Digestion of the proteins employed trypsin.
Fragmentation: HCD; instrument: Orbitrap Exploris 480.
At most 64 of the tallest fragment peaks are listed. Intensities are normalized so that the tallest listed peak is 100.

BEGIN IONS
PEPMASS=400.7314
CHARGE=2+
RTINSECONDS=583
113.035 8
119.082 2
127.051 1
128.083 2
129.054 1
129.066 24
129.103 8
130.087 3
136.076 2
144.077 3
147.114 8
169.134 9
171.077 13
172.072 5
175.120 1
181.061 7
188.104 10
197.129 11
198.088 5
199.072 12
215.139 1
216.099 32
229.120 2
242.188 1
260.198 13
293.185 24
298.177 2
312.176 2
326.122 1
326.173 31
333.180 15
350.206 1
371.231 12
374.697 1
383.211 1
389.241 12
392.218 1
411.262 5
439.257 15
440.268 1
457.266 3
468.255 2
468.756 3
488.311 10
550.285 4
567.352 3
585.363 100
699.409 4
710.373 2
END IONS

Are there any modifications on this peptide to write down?
Modifications to report: none.

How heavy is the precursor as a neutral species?
799.448 Da; that is (m/z − 1.00728) times 2.

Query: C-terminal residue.
K, that is, lysine.

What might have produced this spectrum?
TNPVELK (confidence 0.99)

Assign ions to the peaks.
129.103 (y1-H2O); 130.087 (y1-NH3); 147.114 (y1); 169.134 (int PV-CO); 188.104 (a2); 197.129 (int PV); 198.088 (b2-H2O); 199.072 (b2-NH3); 216.099 (b2); 229.120 (int VE); 242.188 (y2-H2O); 260.198 (y2); 293.185 (y5++); 326.173 (int PVE); 350.206 (y6++); 371.231 (y3-H2O); 389.241 (y3); 392.218 (precursor-NH3++); 439.257 (int PVEL); 488.311 (y4); 567.352 (y5-H2O); 585.363 (y5); 699.409 (y6)